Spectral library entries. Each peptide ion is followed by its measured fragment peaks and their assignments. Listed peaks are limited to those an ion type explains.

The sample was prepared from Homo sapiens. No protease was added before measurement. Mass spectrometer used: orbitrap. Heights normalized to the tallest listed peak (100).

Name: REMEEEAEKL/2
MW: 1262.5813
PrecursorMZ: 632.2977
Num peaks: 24
243.1712 7 y2-NH3
260.1977 20 y2
286.1520 2 b2
371.2300 4 y3-H2O
417.1922 4 b3
518.2412 4 a4
529.2059 2 b4-NH3
546.2352 13 b4
623.7899 3 p-NH3^2
647.2845 8 a5
658.2512 4 b5-NH3
675.2786 26 b5
776.3263 22 a6
787.2937 9 b6-NH3
804.3218 65 b6
847.3636 31 a7
857.3523 2 b7-H2O
858.3323 5 b7-NH3
875.3585 46 b7
976.4067 100 a8
986.3917 3 b8-H2O
987.3769 8 b8-NH3
1004.4017 86 b8
1132.4958 8 b9
Probability: 0.99